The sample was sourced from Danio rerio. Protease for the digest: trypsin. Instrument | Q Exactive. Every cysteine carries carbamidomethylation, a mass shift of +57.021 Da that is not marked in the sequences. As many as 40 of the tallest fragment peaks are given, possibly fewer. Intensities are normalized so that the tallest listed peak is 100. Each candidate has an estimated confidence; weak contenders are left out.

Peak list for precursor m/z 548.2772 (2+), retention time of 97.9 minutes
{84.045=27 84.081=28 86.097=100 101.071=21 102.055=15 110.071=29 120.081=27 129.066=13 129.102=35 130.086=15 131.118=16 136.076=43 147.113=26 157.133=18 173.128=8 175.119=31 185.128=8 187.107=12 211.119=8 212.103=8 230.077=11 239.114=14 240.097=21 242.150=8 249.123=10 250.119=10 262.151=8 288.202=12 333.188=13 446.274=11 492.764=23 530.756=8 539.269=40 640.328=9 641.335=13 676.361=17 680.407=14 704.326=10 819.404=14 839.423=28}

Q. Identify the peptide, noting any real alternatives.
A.
- QQYETLASR: 99%

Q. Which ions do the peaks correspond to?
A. 84.045 is immonium E-H2O, 86.097 is immonium L/I, 101.071 is a1, 102.055 is immonium E, 136.076 is immonium Y, 157.133 is internal-LA-CO, 175.119 is y1, 185.128 is internal-LA, 239.114 is b2-H2O, 240.097 is b2-NH3, 262.151 is y2, 333.188 is y3, 446.274 is y4, 539.269 is p-H2O++, 676.361 is y6, 839.423 is y7

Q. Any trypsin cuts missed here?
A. Missed sites: 0.

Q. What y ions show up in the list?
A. y1, y2, y3, y4, y6 and y7.